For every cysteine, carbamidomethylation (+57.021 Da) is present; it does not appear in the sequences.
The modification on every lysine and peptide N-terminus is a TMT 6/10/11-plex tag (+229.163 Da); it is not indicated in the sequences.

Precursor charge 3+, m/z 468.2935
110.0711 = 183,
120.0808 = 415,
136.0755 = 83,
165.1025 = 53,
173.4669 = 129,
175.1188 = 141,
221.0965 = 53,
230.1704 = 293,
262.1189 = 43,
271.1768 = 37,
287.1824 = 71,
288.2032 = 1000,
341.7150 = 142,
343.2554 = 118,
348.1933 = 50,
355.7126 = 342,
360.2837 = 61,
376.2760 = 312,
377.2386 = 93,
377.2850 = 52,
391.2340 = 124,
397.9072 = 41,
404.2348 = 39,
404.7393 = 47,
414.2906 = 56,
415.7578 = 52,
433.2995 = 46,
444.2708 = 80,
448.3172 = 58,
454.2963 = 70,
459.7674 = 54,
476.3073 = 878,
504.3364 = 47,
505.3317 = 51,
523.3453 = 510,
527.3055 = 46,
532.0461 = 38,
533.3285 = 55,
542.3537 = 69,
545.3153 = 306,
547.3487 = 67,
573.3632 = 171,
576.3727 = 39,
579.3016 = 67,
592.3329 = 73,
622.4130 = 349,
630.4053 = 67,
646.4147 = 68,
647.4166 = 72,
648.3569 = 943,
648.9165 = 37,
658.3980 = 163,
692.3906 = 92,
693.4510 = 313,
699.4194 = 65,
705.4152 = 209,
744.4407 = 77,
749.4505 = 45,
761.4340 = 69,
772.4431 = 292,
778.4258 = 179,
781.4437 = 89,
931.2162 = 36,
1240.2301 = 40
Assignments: 376.2760 = y1, 523.3453 = y2, 622.4130 = y3, 693.4510 = y4, 415.7578 = y5(2+), 377.2386 = b1, 476.3073 = b2, 573.3632 = b3, 355.7126 = b4(2+), 391.2340 = b5(2+), 505.3317 = y2-18, 448.3172 = a2, 110.0711 = imm. H, 120.0808 = imm. F, 230.1704 = tag ion
Plausible peptides:
1) FVPHAVFK (prob. 99%)
Modifications: only the fixed ones; Theoretical neutral mass: 1401.8538 Da; Precursor error: +3.4 ppm; Share of listed intensity explained: 42%; Backbone bonds with an ion: 7 of 7; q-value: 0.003; Organism: Chlamydomonas reinhardtii; Order not shown by the fragments: none

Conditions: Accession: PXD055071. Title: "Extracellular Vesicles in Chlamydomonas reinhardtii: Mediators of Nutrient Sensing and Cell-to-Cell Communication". The sample is from Chlamydomonas reinhardtii. Conditions of this sample: material: extracellular vesicles from culture medium. Enzyme used for proteolysis: trypsin. Spectra were recorded on Orbitrap Fusion using HCD fragmentation.